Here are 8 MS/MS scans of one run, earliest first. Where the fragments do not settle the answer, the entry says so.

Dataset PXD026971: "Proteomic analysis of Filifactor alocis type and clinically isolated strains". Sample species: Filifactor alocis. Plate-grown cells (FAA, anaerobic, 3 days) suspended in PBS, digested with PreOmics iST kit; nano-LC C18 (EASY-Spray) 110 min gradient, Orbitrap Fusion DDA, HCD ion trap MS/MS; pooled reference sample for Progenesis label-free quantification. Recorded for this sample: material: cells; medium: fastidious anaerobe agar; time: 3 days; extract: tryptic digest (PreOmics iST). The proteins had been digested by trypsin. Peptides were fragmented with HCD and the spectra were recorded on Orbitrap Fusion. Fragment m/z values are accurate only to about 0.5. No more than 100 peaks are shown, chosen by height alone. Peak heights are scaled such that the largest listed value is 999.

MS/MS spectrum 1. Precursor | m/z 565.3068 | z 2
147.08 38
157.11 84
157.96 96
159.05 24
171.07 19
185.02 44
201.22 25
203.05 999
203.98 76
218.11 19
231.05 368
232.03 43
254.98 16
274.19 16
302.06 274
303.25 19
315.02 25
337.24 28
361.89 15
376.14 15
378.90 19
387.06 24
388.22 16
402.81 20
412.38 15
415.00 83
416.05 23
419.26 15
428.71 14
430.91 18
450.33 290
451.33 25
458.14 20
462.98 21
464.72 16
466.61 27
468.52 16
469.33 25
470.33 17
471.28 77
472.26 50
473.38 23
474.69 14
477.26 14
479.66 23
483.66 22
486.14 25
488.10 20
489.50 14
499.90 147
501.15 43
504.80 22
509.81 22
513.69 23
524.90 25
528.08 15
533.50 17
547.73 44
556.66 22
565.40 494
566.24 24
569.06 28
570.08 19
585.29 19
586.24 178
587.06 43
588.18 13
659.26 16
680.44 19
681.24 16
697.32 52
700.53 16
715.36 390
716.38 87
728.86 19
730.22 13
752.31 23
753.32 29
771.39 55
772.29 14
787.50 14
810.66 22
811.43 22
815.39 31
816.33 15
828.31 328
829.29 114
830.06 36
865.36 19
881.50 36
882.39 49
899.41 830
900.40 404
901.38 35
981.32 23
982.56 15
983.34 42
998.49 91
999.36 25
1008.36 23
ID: MVAIEDRPAK (99%)
Error: +2.6 ppm | Backbone bonds with an ion: 8 of 9
Matched peaks:
y1	147.08
a2	203.05
b2	231.05
b3	302.06
y7²⁺ or b4	415.00
y8²⁺	450.33
y4	471.28
y9²⁺	499.90
y5	586.24
y5 iso1	587.06
y6-H2O	697.32
y6	715.36
y6 iso1	716.38
b7	815.39
b7 iso1	816.33
y7	828.31
y7 iso1	829.29
y8-H2O	881.50
y8-NH3	882.39
y8	899.41
y8 iso1	900.40
b9	983.34
y9	998.49
y9 iso1	999.36

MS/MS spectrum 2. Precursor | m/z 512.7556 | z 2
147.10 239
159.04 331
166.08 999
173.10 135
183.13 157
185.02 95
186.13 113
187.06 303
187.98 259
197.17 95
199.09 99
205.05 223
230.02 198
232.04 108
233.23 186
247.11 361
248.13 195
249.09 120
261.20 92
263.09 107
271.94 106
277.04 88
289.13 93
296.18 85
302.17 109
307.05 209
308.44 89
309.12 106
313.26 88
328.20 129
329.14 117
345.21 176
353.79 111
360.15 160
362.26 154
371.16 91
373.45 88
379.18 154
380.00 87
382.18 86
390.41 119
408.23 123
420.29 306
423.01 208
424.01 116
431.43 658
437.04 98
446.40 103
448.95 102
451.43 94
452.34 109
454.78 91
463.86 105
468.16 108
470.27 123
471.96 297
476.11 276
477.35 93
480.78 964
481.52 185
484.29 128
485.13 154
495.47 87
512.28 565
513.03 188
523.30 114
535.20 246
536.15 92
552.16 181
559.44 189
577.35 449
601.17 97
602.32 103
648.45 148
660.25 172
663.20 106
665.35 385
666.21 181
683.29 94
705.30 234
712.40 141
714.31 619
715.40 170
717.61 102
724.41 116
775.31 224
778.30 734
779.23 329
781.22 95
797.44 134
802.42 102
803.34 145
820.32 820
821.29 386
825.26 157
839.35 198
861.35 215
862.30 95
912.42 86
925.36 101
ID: VM(+15.99)LLEM(+15.99)EK (90%)
Error: -1.4 ppm | Backbone bonds with an ion: 6 of 7
Matched peaks:
y1	147.10
b2	247.11
b3	360.15
y3	423.01
y4	552.16
b5	602.32
y5	665.35
y5 iso1	666.21
y6	778.30
y6 iso1	779.23
y7	925.36

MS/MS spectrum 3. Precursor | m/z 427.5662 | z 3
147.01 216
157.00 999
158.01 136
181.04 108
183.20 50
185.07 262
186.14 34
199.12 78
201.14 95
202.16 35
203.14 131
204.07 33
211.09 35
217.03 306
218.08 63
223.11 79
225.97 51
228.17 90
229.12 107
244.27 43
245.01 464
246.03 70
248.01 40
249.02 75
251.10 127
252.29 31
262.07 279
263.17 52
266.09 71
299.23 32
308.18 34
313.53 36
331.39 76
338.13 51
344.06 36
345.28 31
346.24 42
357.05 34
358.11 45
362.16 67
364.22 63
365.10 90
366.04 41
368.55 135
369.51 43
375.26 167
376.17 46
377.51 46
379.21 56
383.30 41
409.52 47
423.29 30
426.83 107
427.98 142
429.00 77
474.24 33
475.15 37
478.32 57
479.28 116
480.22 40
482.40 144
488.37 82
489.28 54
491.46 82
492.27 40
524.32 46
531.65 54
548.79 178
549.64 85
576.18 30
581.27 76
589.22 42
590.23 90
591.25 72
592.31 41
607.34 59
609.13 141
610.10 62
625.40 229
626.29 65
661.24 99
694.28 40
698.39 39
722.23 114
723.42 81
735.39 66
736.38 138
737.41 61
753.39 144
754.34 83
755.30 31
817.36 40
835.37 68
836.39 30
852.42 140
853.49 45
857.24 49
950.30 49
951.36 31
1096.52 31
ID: ALDEVQHIIDK (99%)
Error: -0.3 ppm | Backbone bonds with an ion: 9 of 10
Matched peaks:
y1	147.01
a2	157.00
b2	185.07
y2-NH3 or y4²⁺	245.01
y2	262.07
y3-NH3	358.11
y3	375.26
y3 iso1	376.17
y8-H2O²⁺	482.40
y4	488.37
y8²⁺	491.46
y9²⁺	548.79
y5	625.40
y5 iso1	626.29
y6-NH3	736.38
y6-NH3 iso1	737.41
y6	753.39
y6 iso1	754.34
y7	852.42
y7 iso1	853.49
y9	1096.52

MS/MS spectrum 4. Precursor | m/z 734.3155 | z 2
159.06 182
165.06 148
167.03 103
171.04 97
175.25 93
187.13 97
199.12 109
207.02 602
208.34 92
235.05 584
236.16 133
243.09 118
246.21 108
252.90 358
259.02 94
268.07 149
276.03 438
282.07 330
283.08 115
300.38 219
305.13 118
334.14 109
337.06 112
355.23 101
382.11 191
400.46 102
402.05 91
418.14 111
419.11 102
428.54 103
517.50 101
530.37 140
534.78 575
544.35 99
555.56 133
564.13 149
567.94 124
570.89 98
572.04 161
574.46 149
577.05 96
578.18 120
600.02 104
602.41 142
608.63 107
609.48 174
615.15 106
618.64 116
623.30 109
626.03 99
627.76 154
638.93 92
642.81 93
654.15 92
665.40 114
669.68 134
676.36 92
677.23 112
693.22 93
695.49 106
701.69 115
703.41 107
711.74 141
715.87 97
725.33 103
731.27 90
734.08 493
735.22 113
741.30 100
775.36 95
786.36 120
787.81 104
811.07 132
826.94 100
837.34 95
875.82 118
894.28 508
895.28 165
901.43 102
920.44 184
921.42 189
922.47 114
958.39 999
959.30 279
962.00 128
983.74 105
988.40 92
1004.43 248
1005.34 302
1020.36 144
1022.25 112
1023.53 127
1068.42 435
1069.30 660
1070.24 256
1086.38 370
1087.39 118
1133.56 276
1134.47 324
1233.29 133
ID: SFFQGDVDSYM(+15.99)R (99%)
Error: +1.9 ppm | Backbone bonds with an ion: 7 of 11
Matched peaks:
y1	175.25
a2	207.02
b2	235.05
y2-NH3	305.13
b3	382.11
y4	572.04
parent-H2O²⁺	725.33
y6	786.36
y7	901.43
y8	958.39
y8 iso1	959.30
y9	1086.38
y9 iso1	1087.39
y10	1233.29

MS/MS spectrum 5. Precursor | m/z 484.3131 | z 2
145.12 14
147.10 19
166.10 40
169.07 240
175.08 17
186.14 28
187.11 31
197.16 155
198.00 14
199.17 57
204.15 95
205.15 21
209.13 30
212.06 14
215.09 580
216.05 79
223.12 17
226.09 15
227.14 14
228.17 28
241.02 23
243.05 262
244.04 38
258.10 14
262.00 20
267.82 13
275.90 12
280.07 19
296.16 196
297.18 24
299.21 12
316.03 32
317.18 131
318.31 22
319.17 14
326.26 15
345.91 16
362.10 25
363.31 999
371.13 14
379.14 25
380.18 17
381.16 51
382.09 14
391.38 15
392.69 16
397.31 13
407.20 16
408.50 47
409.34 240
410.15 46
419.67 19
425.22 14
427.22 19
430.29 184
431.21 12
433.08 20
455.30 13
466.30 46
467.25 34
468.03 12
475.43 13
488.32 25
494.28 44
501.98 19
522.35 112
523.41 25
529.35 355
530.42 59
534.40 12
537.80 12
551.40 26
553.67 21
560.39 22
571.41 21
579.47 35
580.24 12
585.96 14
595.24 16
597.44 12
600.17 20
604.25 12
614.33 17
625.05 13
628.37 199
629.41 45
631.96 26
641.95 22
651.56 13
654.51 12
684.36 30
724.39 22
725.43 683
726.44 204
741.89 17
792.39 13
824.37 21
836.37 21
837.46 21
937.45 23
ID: LEPVVLIGK (99%)
Error: +0.3 ppm | Backbone bonds with an ion: 6 of 8
Matched peaks:
y2-H2O	186.14
y2-NH3	187.11
y2	204.15
a2	215.09
b2	243.05
y3	317.18
y7²⁺	363.31
y4	430.29
y4 iso1	431.21
y5	529.35
y5 iso1	530.42
y6	628.37
y6 iso1	629.41
y7	725.43
y7 iso1	726.44
y8-NH3	837.46

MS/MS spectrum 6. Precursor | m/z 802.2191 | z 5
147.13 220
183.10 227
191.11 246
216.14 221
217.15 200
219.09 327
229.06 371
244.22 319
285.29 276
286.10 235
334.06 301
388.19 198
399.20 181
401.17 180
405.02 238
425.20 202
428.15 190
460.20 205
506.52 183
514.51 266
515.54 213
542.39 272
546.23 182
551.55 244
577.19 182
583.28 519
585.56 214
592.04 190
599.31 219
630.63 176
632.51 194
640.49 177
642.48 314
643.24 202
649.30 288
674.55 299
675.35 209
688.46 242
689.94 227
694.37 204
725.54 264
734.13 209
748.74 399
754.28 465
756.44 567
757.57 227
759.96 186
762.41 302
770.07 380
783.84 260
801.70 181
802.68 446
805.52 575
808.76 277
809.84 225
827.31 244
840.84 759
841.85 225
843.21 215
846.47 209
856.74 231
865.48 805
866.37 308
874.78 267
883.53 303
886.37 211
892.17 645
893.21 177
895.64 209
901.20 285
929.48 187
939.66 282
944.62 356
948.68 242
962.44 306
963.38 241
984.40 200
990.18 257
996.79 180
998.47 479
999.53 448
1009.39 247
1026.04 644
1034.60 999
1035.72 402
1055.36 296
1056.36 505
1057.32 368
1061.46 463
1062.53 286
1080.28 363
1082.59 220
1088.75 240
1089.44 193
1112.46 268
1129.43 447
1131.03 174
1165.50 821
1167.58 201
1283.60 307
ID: FADVLQPGNHGTTYGGNPIATNTAAAALTAIIENKLPER (99%)
Error: +1.1 ppm | Backbone bonds with an ion: 15 of 38
Matched peaks:
a2	191.11
b2	219.09
b3	334.06
y3	401.17
b5	546.23
y10²⁺	592.04
y5	642.48
y6	756.44
y6 iso1	757.57
y14²⁺	770.07
y15²⁺	805.52
b17²⁺	865.48
y18²⁺	948.68
y8	998.47
y20²⁺	1034.60
b21²⁺	1056.36
b10-H2O	1061.46
b10-H2O iso1	1062.53
b35³⁺	1165.50
y11	1283.60

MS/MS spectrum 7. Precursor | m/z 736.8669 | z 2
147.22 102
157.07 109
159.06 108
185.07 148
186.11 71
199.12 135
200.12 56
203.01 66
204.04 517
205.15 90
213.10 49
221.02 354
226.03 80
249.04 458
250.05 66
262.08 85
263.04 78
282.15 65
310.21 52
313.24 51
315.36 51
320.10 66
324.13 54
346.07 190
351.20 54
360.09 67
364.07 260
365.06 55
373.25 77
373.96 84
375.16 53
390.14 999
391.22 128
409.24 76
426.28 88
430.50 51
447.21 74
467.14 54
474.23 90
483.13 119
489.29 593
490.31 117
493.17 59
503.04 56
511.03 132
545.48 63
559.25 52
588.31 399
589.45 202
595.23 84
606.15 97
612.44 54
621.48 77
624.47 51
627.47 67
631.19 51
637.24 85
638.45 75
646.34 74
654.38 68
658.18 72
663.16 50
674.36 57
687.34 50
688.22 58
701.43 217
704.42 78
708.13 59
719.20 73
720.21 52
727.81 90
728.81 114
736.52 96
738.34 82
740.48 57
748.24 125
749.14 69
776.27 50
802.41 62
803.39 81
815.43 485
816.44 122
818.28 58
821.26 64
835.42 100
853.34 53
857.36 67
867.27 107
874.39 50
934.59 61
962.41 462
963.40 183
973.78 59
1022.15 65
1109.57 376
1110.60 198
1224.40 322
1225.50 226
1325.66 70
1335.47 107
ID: M(+15.99)TDFFNIVVWGK (99%)
Error: +1.5 ppm | Backbone bonds with an ion: 11 of 11
Matched peaks:
y1	147.22
imm W	159.06
y2	204.04
a2	221.02
b2	249.04
b3-H2O	346.07
y6²⁺	351.20
b3	364.07
b3 iso1	365.06
y3	390.14
y3 iso1	391.22
a4	483.13
y4	489.29
y4 iso1	490.31
b4-H2O	493.17
b4	511.03
y5	588.31
y5 iso1	589.45
b5	658.18
y6	701.43
parent-H2O²⁺	727.81
parent-NH3²⁺	728.81
y7	815.43
y7 iso1	816.44
a7	857.36
b7-H2O	867.27
y8	962.41
y8 iso1	963.40
y9	1109.57
y9 iso1	1110.60
y10	1224.40
y10 iso1	1225.50
y11	1325.66

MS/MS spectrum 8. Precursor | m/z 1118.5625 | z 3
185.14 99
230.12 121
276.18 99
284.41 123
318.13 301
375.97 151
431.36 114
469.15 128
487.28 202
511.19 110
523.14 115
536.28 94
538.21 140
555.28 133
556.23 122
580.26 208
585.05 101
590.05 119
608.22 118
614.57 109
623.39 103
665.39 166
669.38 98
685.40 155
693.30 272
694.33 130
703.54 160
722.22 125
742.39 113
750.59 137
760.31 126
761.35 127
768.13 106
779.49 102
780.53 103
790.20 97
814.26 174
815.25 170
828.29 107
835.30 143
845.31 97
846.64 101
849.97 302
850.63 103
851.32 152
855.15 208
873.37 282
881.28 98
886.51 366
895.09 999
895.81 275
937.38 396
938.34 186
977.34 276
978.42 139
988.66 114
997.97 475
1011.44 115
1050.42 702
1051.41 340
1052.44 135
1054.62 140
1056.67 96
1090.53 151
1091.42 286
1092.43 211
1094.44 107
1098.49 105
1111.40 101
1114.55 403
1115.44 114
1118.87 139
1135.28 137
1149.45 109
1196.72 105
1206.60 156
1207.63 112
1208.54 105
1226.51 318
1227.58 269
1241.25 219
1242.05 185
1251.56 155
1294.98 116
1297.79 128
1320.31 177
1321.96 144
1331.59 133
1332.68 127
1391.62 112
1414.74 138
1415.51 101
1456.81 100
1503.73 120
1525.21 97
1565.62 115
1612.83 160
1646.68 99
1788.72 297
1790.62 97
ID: AVFIGSGAGLPMFM(+15.99)GIPGENANGVLSANEFLTR (50%) / AVFIGSGAGLPM(+15.99)FMGIPGENANGVLSANEFLTR (50%)
Matched peaks for the first candidate:
y2	276.18
b3	318.13
y8²⁺	469.15
y4	536.28
y5	665.39
b9	760.31
y16²⁺	846.64
b18-H2O²⁺	851.32
b10	873.37
y17²⁺	895.09
y8	937.38
y8 iso1	938.34
y9	1050.42
y9 iso1	1051.41
y10	1149.45
y11	1206.60
y11 iso1	1207.63
y23²⁺	1241.25
y24²⁺	1297.79
y13	1391.62
b16	1565.62
y17	1788.72